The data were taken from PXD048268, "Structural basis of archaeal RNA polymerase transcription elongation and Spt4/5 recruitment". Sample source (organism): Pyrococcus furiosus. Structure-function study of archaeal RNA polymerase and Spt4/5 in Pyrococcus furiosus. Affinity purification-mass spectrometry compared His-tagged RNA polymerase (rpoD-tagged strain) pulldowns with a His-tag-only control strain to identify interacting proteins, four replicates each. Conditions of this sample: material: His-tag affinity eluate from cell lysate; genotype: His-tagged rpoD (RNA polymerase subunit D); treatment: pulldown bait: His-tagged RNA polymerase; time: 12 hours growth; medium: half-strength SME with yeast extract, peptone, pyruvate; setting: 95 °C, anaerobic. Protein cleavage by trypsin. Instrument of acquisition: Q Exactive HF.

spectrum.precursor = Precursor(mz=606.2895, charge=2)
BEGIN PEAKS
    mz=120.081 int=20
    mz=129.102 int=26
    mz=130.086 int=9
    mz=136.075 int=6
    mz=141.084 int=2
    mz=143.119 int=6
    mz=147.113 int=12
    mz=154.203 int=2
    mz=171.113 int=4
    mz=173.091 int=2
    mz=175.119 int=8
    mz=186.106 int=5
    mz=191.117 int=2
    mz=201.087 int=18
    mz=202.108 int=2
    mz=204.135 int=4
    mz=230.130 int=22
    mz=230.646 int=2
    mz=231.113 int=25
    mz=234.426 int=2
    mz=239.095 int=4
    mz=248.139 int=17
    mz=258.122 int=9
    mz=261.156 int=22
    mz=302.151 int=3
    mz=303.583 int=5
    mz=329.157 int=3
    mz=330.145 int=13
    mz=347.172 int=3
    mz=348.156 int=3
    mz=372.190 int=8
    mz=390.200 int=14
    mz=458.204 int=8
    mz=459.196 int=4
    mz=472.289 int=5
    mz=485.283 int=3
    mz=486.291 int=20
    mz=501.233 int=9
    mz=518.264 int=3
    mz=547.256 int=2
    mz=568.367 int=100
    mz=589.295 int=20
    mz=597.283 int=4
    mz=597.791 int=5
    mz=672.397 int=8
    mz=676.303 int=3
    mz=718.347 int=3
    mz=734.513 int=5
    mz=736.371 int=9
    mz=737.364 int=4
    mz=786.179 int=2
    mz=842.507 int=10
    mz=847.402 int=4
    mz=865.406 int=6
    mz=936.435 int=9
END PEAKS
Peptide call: QFAEFAQEGGK
Match confidence: confident, 99%
Molecular formula: C54H78N14O18; Theoretical neutral mass: 1210.5619 Da; Precursor mass error: +2.1 ppm; Source protein: Uncharacterized lipoprotein PF1695 (PF1695, Q8U0A4); Location: 317-327; Taxon: Pyrococcus furiosus; Neutral mass: 1210.564 Da
Peak labels:
y1	147.113
y2	204.135
y3	261.156
y4	390.200
y5	518.264
y6	589.295
y7	736.371
y8	865.406
y9	936.435
b3	347.172
y1-H2O	129.102
y1-NH3	130.086
y4-H2O	372.190
y5-NH3	501.233
y7-H2O	718.347
y8-H2O	847.402
b2-H2O	258.122
b3-H2O	329.157
b3-NH3	330.145
b4-H2O	458.204
b4-NH3	459.196
b6-H2O	676.303
a2	248.139
precursor-H2O²⁺	597.283
internal AE-CO	173.091
internal AE	201.087
internal FAE	348.156
immonium F	120.081